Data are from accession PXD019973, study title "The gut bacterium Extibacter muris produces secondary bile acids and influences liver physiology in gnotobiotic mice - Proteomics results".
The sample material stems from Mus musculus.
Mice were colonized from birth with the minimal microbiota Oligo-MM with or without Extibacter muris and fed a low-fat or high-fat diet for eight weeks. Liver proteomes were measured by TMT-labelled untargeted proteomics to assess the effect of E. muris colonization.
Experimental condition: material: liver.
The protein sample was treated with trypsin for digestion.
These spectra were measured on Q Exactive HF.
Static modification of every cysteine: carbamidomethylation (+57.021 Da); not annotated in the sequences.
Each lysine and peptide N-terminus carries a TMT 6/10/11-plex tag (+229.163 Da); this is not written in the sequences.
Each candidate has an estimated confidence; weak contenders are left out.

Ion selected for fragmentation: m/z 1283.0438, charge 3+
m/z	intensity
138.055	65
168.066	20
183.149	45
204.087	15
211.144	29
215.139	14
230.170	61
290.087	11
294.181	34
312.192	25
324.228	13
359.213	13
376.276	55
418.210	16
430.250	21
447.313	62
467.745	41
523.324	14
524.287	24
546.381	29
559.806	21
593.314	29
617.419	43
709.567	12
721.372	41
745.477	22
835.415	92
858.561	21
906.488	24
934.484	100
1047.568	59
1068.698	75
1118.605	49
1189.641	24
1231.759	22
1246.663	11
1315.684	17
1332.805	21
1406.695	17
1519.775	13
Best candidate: EAYQNVLAAGCIPLTLGGDQTITYPILQAVAK (0.99)
Mods: only the fixed ones; Calculated monoisotopic mass: 3846.1007 Da; Mass error: +2.3 ppm; Bond coverage: 21 of 31; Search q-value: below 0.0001; Protein match: Guanidino acid hydrolase, mitochondrial (Agmat, A2AS89); Position in protein: 149-180; Taxon: Mus musculus; Measured neutral mass: 3846.110 Da; Order taken from the database: P13-I22, P25-I26
Fragment ions:
b6: 934.484
b5: 835.415
y8: 1068.698
y2: 447.313
intact tag: 230.170
b7: 1047.568
y1: 376.276
b8: 1118.605
int. IP-CO: 183.149
y4: 617.419
b4: 721.372
int. PLT-H2O: 294.181
y3: 546.381
int. IP: 211.144
b3: 593.314
int. PLT: 312.192
a6: 906.488
b9: 1189.641
y9: 1231.759
y5: 745.477
b2: 430.250
y10: 1332.805
y6: 858.561
b11: 1406.695
int. LT: 215.139
int. PILQA: 523.324
b1: 359.213
b12: 1519.775
int. IPL: 324.228
b10: 1246.663